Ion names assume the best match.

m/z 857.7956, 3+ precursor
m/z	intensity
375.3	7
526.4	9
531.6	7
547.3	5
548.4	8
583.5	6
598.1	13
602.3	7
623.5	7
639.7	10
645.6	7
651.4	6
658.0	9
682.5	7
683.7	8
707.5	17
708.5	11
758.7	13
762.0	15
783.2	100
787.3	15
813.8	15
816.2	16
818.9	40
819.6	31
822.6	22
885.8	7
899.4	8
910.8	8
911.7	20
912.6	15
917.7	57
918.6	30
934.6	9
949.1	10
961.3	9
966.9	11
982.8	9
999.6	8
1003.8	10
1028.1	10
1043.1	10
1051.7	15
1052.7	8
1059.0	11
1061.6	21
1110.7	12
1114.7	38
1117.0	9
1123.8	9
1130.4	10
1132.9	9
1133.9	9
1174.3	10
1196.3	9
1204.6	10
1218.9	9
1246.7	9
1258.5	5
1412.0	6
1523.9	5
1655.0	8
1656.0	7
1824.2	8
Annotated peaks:
375.3  y7++
917.7  y9 +PA
1218.9  y12 +STI
583.5  b11++
1655.0  b16
899.4  y9-H2O
651.4  y13-H2O++
818.9  b16-H2O++
918.6  y9 M+1
1656.0  b16 M+1
Rank 1: EGSGLYFNAIISTSTIPAPPPITPK (60%)
Neutral mass: 2570.365 Da

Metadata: The sample comes from Homo sapiens. The sample: strain: MDA-MB-231; material: cells; extract: avidin pulldown of biotinylated proteins. Digestion was done with trypsin. Instrument of acquisition: LTQ Orbitrap Velos. The fragment scans are low resolution (about ±0.5 m/z).